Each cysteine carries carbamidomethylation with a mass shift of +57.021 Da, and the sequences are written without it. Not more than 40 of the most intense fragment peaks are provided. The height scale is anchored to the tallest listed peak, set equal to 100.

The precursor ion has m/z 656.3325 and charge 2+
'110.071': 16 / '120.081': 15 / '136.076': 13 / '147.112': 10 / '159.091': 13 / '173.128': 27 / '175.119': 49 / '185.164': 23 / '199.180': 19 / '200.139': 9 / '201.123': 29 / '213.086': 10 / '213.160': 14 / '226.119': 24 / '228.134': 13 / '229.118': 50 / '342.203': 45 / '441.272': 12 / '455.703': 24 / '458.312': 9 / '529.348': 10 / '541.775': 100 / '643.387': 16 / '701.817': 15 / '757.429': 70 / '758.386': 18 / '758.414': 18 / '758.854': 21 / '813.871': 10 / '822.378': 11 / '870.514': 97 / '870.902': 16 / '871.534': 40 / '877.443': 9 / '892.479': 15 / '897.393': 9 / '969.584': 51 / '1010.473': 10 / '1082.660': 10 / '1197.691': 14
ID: SLSFASVDLMNK
Confidence: 65%
Neutral mass: 1310.650 Da
Peak labels:
- F immonium, 120.08
- y1, 147.11
- a2, 173.13
- b2, 201.12
- y8, 877.44
Looks chimeric with: IDIVINNAGILR (2+, m/z 655.89): y1 175.12, b2 229.12, b3 342.20, b4 441.27, y4 458.31, y5 529.35, y6 643.39, y7 757.43, y8 870.51, y9 969.58, y11 1197.69

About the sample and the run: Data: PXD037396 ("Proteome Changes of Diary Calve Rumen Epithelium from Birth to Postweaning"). organism=Bos taurus. Recorded for this sample: strain: Holstein; material: rumen epithelium. Protease for the digest: trypsin. MS2 spectra: HCD, acquired on Q Exactive HF.